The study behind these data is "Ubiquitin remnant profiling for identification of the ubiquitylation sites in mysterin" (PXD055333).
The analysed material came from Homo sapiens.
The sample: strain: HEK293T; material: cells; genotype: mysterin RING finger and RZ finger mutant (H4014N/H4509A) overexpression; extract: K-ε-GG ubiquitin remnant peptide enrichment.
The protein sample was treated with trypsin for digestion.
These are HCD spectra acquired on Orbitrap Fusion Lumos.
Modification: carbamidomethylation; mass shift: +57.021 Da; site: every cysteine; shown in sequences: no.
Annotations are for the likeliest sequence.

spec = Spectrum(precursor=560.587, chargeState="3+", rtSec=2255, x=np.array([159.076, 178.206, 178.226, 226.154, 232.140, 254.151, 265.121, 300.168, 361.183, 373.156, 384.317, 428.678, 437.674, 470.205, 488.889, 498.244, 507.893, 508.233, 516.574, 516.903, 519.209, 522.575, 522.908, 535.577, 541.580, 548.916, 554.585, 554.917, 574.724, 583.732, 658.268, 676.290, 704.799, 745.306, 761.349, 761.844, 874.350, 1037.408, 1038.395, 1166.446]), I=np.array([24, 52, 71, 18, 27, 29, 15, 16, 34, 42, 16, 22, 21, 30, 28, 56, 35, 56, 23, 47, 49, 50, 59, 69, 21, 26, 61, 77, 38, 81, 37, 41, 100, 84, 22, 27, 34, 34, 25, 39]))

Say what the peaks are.
y2 +GR	232.140
y3 +E	361.183
y4 +H	498.244
y5 +C	658.268
y6 +S	745.306
y6++	373.156
y7 +E	874.350
y7++	437.674
y8 +Y	1037.408
y8++	519.209
y9 +E	1166.446
y9++	583.732
y10++ +K(gg)	704.799
y10+++	470.205
y11++ +L	761.349
y11+++	507.893
y12+++ +T	541.580
b2 +GT	159.076
y7-H2O++	428.678
y9-H2O++	574.724
b3-H2O	254.151
prec-H2O+++	554.585
prec-NH3+++	554.917
y11+++ 13C	508.233
y11++ 13C	761.844

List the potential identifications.
GTLK(gg)EYESCHEGR
Estimated probability: 99%